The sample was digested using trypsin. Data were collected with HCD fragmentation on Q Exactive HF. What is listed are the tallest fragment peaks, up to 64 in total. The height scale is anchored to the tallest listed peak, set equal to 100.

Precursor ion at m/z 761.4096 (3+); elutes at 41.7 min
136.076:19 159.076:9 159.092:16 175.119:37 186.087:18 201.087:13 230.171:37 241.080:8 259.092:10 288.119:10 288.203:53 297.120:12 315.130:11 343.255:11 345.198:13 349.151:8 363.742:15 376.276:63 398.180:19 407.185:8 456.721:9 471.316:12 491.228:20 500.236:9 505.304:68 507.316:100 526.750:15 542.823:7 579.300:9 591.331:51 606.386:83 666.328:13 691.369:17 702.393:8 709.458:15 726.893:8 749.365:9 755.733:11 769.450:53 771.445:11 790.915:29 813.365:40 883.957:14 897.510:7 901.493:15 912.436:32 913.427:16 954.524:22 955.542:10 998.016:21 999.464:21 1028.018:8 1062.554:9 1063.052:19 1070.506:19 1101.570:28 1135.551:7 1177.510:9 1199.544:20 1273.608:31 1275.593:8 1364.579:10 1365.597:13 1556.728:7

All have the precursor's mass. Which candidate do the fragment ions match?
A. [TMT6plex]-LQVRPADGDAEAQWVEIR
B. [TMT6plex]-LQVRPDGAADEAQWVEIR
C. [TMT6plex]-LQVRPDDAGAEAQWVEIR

Answer: A

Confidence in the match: 0.99
Labelled peaks: y1 at 175.119, y2 at 288.203, y5 at 702.393, y7 at 901.493, y9 at 1101.570, y11 at 1273.608, y14 at 1556.728, b1 at 343.255, b2 at 471.316, b4(2+) at 363.742, b7(2+) at 505.304, b9(2+) at 591.331, b11(2+) at 691.369, b12(2+) at 726.893, b13(2+) at 790.915, b14(2+) at 883.957, b16(2+) at 998.016, b4-17 at 709.458, parent-17(3+) at 755.733, imm W at 159.092, intact tag at 230.171
Probable co-eluting peptide: [TMT6plex]-DFSSM[Oxidation]VSAEEGQYVMK[TMT6plex], charge 3, m/z 761.38; its peaks: y1 at 376.276, y2 at 507.316, b3 at 579.300, y3 at 606.386, b4 at 666.328, y4 at 769.450, b5 at 813.365, y5 at 897.510, b6 at 912.436, y6 at 954.524, b7 at 999.464, b8 at 1070.506, b9 at 1199.544